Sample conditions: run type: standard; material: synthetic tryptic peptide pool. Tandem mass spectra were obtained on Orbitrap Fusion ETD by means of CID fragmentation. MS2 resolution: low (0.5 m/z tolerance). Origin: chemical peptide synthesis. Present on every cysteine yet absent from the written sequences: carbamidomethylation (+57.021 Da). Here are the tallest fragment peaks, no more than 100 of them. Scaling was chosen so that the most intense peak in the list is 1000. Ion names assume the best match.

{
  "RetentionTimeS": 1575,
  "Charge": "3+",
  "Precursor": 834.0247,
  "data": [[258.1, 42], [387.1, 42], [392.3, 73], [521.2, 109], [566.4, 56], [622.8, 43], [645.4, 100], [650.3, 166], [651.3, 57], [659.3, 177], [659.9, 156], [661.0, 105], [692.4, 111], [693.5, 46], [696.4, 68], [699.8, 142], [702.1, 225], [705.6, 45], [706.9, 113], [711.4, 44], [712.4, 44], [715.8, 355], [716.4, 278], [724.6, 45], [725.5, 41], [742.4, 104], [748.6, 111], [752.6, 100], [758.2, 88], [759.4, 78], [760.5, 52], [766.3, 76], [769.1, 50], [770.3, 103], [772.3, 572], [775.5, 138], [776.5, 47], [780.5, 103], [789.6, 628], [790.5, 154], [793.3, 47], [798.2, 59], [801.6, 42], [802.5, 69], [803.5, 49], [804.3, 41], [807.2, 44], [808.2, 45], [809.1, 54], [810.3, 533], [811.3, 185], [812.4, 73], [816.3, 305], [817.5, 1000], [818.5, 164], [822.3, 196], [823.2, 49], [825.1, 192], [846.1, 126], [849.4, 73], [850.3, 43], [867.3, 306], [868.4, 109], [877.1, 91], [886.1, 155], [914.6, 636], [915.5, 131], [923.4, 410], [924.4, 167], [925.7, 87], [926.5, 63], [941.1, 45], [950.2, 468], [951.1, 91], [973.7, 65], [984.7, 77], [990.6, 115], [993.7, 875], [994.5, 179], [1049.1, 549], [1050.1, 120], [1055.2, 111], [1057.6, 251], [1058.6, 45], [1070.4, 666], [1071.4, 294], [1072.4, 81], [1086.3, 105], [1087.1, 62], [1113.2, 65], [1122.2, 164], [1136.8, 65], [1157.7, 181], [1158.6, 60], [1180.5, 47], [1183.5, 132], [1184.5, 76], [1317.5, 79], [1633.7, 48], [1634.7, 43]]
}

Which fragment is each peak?
392.3: y3 +CGR
521.2: y4 +E
650.3: y5 +E
810.3: y6 +C
923.4: y7 +I
1070.4: y8 +F
1183.5: y9 +L
769.1: y12++ +SEH
1633.7: y13 +P
817.5: y13++
886.1: y14++ +H
914.6: y15++ +G
950.2: y16++ +A
993.7: y17++ +S
1057.6: y18++ +Q
1122.2: y19++ +E
748.6: y19+++
1157.7: y20++ +A
772.3: y20+++
258.1: b3 +GEA
387.1: b4 +E
867.3: b9
1180.5: b12 +PSE
1317.5: b13 +H
659.3: b13++
715.8: b14++ +L
789.6: b15++ +F
846.1: b16++ +I
990.6: b18++ +CE
1055.2: b19++ +E
793.3: y6-NH3
877.1: y14-H2O++
849.4: b9-H2O
706.9: b14-H2O++
780.5: b15-H2O++
651.3: y5 isotope
811.3: y6 isotope
868.4: b9 isotope
924.4: y7 isotope
1071.4: y8 isotope
1184.5: y9 isotope
1634.7: y13 isotope

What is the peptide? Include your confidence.
1. GEAEQSAGHPSEHLFICEECGR (0.99)

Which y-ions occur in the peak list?
y3, y4, y5, y6, y7, y8, y9, y12, y13, y14, y15, y16, y17, y18, y19 and y20.

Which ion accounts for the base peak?
m/z 817.5 is assigned as y13++, that is, the last 13 residues (PSEHLFICEECGR), charge 2+.

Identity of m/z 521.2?
The identity of the m/z 521.2 peak is y4: the last 4 residues (ECGR), charge 1+.

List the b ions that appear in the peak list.
b3, b4, b9, b12, b13, b14, b15, b16, b18 and b19.